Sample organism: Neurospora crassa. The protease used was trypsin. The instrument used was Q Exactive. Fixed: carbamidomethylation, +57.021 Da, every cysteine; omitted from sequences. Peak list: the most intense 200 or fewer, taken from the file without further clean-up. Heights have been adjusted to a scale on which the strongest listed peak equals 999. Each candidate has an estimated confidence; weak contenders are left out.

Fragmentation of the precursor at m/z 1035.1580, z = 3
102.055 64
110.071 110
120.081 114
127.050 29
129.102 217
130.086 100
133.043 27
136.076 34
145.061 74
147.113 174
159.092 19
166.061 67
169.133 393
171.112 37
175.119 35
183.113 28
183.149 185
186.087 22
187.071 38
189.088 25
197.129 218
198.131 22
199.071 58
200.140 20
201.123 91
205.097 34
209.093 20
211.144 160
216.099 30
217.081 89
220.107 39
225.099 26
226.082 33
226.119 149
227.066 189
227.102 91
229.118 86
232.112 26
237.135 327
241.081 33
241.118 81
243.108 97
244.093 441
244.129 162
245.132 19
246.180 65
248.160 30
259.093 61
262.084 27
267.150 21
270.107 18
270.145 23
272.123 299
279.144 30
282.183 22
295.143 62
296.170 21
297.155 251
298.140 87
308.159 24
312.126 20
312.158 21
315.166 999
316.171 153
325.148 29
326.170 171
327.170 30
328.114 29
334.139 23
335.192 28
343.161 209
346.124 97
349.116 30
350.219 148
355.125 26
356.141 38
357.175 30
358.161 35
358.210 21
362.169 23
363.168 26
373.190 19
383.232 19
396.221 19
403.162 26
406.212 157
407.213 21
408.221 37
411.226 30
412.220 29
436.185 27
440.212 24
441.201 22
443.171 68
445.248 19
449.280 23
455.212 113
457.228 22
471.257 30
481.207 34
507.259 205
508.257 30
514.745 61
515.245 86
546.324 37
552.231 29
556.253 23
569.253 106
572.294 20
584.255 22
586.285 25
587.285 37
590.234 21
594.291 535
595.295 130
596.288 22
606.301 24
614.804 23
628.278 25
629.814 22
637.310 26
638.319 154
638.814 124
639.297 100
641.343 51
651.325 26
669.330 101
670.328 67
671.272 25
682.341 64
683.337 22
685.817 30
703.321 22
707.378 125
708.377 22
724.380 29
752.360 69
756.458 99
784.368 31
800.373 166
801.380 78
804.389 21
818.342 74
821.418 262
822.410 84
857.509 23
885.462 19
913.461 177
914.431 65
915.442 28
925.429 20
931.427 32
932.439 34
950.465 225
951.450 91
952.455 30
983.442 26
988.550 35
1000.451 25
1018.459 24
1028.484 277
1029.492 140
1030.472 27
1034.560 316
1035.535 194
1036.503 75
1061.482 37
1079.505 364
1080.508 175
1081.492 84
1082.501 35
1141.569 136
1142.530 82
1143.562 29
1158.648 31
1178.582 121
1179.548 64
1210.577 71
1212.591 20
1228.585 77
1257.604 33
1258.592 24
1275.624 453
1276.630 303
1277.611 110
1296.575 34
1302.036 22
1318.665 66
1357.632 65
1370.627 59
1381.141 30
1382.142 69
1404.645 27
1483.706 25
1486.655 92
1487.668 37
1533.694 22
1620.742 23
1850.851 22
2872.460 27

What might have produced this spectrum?
AN(+0.98)GVPLFSSHMIDLSEEPVEENISTCVK 0.95

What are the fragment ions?
a4 315.166, y5 594.291, y11 1275.624, b3 244.093, y9 1079.505, y11 13C 1276.630, internal-N(+0.98)GV 272.123, y7 821.418, y8 950.465, y1-H2O 129.102, b4 343.161, y4 507.259, b3-NH3 227.066, y9 13C 1080.508, y1 147.113, internal-EPV 326.170, y3 406.212, y11^2 638.319, a4 13C 316.171, y5 13C 595.295, y6 707.378, y10 1178.582, immonium F 120.081, internal-EEPV 455.212, immonium H 110.071, internal-PVEEN 569.253, y1-NH3 130.086, internal-SEE 346.124, b11 1142.530, internal-SSHM 443.171, y2 246.180, immonium E 102.055, internal-PVEENI 682.341, b2 187.071, internal-SHM 356.141, y9-H2O 1061.482, internal-VEE 358.161, y11-H2O 1257.604, b3-H2O 226.082, b13^2 685.817, internal-STC 349.116, internal-EPV 13C 327.170, internal-ENI 357.175, a3 216.099, b4-H2O 325.148, a5 412.220, internal-SEE-H2O 328.114, immonium C(cam) 133.043, b5 440.212, internal-EPV-H2O 308.159, y11-NH3 1258.592, y14 1620.742, y6 13C 708.377, internal-PLF 358.210, y3 13C 407.213, y7-NH3 804.389, internal-PLFS 445.248

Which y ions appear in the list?
y1, y2, y3, y4, y5, y6, y7, y8, y9, y10, y11 and y14.

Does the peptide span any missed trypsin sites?
There are none.